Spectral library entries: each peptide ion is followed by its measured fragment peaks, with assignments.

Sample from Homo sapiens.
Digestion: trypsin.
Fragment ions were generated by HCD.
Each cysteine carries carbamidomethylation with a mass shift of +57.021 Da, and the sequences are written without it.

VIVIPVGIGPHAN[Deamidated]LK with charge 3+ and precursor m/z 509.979
m_z=120.081 rel_int=0.057
m_z=129.102 rel_int=0.109 ann=y1-H2O
m_z=130.086 rel_int=0.060 ann=y1-NH3
m_z=136.076 rel_int=0.098
m_z=143.118 rel_int=0.019
m_z=147.113 rel_int=0.132 ann=y1
m_z=148.076 rel_int=0.027
m_z=165.102 rel_int=0.016
m_z=169.133 rel_int=0.414 ann=PV-CO internal
m_z=175.119 rel_int=0.028
m_z=180.113 rel_int=0.045
m_z=183.149 rel_int=0.024 ann=IP-CO internal
m_z=185.165 rel_int=1.000 ann=a2
m_z=192.855 rel_int=0.026
m_z=192.866 rel_int=0.032
m_z=193.097 rel_int=0.076
m_z=197.128 rel_int=0.179 ann=PV internal
m_z=208.108 rel_int=0.138
m_z=211.144 rel_int=0.029 ann=IP internal
m_z=213.160 rel_int=0.680 ann=b2
m_z=234.144 rel_int=0.038
m_z=242.185 rel_int=0.018 ann=y2-H2O
m_z=254.150 rel_int=0.149 ann=PVG internal
m_z=255.145 rel_int=0.021
m_z=260.197 rel_int=0.236 ann=y2
m_z=267.206 rel_int=0.028
m_z=272.172 rel_int=0.014
m_z=310.212 rel_int=0.015 ann=VIP internal
m_z=312.228 rel_int=0.185 ann=b3
m_z=338.108 rel_int=0.017
m_z=339.239 rel_int=0.092
m_z=363.176 rel_int=0.018 ann=GPHA internal
m_z=367.234 rel_int=0.059 ann=IPVG internal
m_z=375.224 rel_int=0.049 ann=y3
m_z=396.260 rel_int=0.024
m_z=421.183 rel_int=0.031 ann=PHAN[Deamidated] internal
m_z=422.717 rel_int=0.019
m_z=424.255 rel_int=0.017 ann=PVGIG internal
m_z=446.260 rel_int=0.044 ann=y4
m_z=454.252 rel_int=0.050 ann=y9^2
m_z=478.204 rel_int=0.061
m_z=479.261 rel_int=0.014
m_z=501.807 rel_int=0.034
m_z=503.787 rel_int=0.044 ann=y10^2
m_z=505.295 rel_int=0.034
m_z=533.283 rel_int=0.027
m_z=552.313 rel_int=0.282 ann=y11^2
m_z=583.319 rel_int=0.022 ann=y5
m_z=591.286 rel_int=0.029
m_z=599.386 rel_int=0.017
m_z=608.855 rel_int=0.029 ann=y12^2
m_z=648.309 rel_int=0.118
m_z=658.366 rel_int=0.032
m_z=668.361 rel_int=0.026
m_z=680.371 rel_int=0.065 ann=y6
m_z=701.407 rel_int=0.015
m_z=712.470 rel_int=0.019
m_z=719.384 rel_int=0.018
m_z=729.406 rel_int=0.058
m_z=737.394 rel_int=0.198 ann=y7
m_z=747.369 rel_int=0.027
m_z=749.454 rel_int=0.015
m_z=761.395 rel_int=0.036
m_z=813.518 rel_int=0.149
m_z=844.429 rel_int=0.161
m_z=850.477 rel_int=0.043 ann=y8
m_z=889.488 rel_int=0.032
m_z=907.499 rel_int=0.377 ann=y9
m_z=957.515 rel_int=0.063
m_z=1006.567 rel_int=0.115 ann=y10
m_z=1085.614 rel_int=0.015
m_z=1103.619 rel_int=0.164 ann=y11
Certainty: 0.99